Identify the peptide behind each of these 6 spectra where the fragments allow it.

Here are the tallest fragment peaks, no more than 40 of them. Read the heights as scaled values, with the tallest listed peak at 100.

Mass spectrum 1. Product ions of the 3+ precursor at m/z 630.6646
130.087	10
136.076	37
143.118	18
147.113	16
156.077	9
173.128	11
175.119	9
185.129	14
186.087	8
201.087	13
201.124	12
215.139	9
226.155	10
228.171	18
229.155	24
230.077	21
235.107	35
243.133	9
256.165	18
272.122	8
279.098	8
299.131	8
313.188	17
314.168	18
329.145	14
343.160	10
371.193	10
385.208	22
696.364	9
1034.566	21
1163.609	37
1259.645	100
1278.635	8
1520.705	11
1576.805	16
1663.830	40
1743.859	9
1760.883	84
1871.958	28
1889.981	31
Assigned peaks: 175.119 y1 +R; 1034.566 y8; 1163.609 y9 +E; 1278.635 y10 +D; 696.364 y11(2+) +L; 1576.805 y13 +NA; 1663.830 y14 +S; 1760.883 y15 +P; 226.155 b2 +KP; 313.188 b3 +S; 1743.859 y15-NH3
Best hit: KPSNALDEPVSHWRPR via the M+1 peak (0.99)

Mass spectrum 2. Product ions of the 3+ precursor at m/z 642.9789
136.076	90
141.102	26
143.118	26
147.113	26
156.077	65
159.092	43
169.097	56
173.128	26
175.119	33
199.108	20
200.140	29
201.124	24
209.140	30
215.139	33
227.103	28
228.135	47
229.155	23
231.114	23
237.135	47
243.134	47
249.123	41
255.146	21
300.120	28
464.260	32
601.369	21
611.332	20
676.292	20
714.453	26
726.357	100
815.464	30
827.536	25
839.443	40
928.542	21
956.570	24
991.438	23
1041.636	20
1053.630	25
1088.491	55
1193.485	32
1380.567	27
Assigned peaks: 156.077 y1 +H; 255.146 y2 +V; 676.292 y5 +EEY; 991.438 y8 +SDI; 1088.491 y9 +P; 237.135 b2 +HV; 464.260 b4 +IN; 611.332 b5 +F; 726.357 b6 +D; 839.443 b7 +L; 209.140 a2; 300.120 int PSD; 136.076 imm. Y
Best hit: HVINFDLPSDIEEYVH (0.99)

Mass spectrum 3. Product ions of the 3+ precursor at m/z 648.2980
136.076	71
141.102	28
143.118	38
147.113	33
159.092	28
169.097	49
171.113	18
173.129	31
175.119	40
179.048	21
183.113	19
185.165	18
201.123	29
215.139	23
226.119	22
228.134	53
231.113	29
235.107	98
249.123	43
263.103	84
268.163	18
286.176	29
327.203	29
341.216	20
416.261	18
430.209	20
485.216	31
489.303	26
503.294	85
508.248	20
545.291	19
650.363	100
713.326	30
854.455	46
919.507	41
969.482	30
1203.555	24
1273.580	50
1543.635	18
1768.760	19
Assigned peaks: 175.119 y1 +R; 416.261 y3 +LQ; 503.294 y4 +S; 650.363 y5 +F; 854.455 y7 +GF; 969.482 y8 +D; 485.216 b4; 713.326 b6 +ID; 1768.760 b15
Best hit: [Carbamidomethyl]-GPLC[Carbamidomethyl]IDC[Carbamidomethyl]TDGFFSLQR (0.70); or something unlisted (0.30)

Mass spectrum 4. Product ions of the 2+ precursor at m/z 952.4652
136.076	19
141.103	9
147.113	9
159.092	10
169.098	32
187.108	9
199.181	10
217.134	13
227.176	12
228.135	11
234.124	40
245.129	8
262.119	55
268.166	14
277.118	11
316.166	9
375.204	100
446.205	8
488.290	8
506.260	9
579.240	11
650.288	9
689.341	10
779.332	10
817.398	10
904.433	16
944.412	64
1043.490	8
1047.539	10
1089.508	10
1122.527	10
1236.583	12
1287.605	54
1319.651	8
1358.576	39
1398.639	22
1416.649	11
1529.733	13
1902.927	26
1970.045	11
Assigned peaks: 944.412 y8; 1043.490 y9 +V; 1287.605 y11 +PF; 1416.649 y12 +E; 1529.733 y13 +I; 262.119 b2 +NF; 375.204 b3 +L; 488.290 b4 +I; 277.118 y2-H2O; 1398.639 y12-H2O; 234.124 a2; 199.181 int LI-CO; 217.134 int PF-CO; 227.176 int LI; 245.129 int PF; 650.288 int PHSQAE
Best hit: NFLIEPFVPHSQAEEF (0.90)

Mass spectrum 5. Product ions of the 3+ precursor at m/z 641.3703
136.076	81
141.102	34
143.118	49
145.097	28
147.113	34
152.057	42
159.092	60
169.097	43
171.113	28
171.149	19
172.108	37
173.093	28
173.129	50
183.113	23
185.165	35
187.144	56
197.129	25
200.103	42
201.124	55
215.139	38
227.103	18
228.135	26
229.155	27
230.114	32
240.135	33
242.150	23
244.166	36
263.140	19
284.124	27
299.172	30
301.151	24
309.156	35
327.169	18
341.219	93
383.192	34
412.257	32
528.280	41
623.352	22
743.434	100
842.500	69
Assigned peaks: 147.113 y1 +K; 743.434 y7; 842.500 y8 +V; 173.093 b2 +TA; 230.114 b3 +G; 301.151 b4 +A; 623.352 b8-H2O; 145.097 a2; 200.103 int AGA; 228.135 int AGV; 240.135 int PAA; 242.150 int GAL; 284.124 int PAD; 327.169 int PAAS; 341.219 int LAGV; 383.192 int PADV
Best hit: TAGALAGVPAASLVTPADVIK (0.90)

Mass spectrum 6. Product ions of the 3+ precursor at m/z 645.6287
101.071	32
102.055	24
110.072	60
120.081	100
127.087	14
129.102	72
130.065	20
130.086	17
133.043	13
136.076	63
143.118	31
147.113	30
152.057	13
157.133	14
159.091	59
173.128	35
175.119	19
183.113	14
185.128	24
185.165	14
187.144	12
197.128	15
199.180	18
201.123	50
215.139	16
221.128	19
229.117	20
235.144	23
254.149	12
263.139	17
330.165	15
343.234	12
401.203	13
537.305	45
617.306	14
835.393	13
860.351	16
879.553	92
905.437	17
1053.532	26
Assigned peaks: 905.437 b8; 835.393 b14(2+); 330.165 b6-H2O(2+); 401.203 int EASL; 101.071 imm. Q; 102.055 imm. E; 110.072 imm. H; 120.081 imm. F; 133.043 imm. C(cam); 159.091 imm. W
Best hit: KNFEASLDWLQEHAC[Carbamidomethyl]S (0.50); or SLSLQQQQQDGDNGDSSK (0.05); or something unlisted (0.45)
More than one peptide fits the precursor and some of the fragments.

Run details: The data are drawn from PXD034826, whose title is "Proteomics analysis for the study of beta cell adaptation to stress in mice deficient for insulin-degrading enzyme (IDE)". Taxonomy: Mus musculus. Proteins were proteolysed with trypsin. Instrument = timsTOF. These are deconvoluted peaks, so an ion of higher charge, the precursor included, can appear at its 1+ m/z.